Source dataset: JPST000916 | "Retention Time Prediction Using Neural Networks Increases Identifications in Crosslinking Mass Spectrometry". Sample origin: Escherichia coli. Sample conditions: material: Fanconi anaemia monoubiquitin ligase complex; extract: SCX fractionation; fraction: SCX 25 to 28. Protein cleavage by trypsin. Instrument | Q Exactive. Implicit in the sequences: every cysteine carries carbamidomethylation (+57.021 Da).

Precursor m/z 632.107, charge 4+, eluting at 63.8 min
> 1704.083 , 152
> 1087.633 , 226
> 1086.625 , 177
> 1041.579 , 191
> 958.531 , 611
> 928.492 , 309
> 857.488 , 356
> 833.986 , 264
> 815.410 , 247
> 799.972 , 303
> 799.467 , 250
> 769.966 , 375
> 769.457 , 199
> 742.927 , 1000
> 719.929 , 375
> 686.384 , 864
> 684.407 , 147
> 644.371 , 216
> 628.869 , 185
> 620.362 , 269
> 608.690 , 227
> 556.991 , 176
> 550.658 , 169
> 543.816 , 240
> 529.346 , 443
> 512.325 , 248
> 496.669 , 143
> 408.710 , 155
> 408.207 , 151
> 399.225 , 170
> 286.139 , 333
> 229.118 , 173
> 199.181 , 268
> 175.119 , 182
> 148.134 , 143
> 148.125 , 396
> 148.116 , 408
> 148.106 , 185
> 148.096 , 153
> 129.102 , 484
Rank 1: MKNALQELIIDGIKTNVDLQIR
Confidence: 99%
Molecular formula: C110H193N31O34S
Share of listed intensity explained: 61%
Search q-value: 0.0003
Protein: Biotin carboxylase (accC, Q8X9B6)
Position in protein: 402-423
What each peak is:
- y1+, 175.119
- int(ID), 229.118
- int(IDG), 286.139
- int(IIDG), 399.225
- b7++, 408.207
- b7++ 13C, 408.710
- y4+, 529.346
- y9++, 543.816
- y11-NH3++, 620.362
- y11++, 628.869
- y5+, 644.371
- y12++, 686.384
- y13++, 742.927
- y14++, 799.467
- y14++ 13C, 799.972
- b7+, 815.410
- y7+, 857.488
- b8+, 928.492
- y8+, 958.531
- b9+, 1041.579
- y9+, 1086.625
- y9+ 13C, 1087.633